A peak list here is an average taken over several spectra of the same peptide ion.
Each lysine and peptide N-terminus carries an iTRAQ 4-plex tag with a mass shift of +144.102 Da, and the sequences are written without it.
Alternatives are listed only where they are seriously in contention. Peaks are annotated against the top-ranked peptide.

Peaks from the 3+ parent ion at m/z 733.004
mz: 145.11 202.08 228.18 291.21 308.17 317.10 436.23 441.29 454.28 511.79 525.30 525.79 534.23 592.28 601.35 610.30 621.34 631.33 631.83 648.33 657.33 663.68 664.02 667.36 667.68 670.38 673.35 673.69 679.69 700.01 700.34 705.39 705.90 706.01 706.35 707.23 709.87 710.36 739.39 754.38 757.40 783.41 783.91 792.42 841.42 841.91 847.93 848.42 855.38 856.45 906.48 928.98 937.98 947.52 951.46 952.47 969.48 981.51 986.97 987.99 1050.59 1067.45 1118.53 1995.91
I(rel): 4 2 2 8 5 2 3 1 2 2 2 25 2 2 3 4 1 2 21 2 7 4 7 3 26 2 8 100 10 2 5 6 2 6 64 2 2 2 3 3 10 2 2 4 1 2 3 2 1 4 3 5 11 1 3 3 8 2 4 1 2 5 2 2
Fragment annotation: 145.11 whole tag | 291.21 y1 | 308.17 b1 | 436.23 b2 | 441.29 PAK internal | 454.28 y2 | 534.23 y7++ | 592.28 b4-H3PO4 | 601.35 y3 | 621.34 y8-H3PO4++ | 700.34 parent-H3PO4+++ | 705.39 y10-H3PO4++ | 705.90 y10-H3PO4++ M+1 | 754.38 y10++ | 757.40 y5-H3PO4 | 855.38 y5 | 969.48 y7-H3PO4 | 1067.45 y7
Possible peptides:
1. YQSS(+79.97)PAKPDS(+79.97)SFYK, possible, 40%
2. YQSS(+79.97)PAKPDSS(+79.97)FYK, possible, 40%
3. YQS(+79.97)SPAKPDS(+79.97)SFYK, unlikely, 5%
4. YQS(+79.97)SPAKPDSS(+79.97)FYK, unlikely, 5%

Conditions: Sampled organism(s): Plasmodium falciparum. Dissociation method: HCD.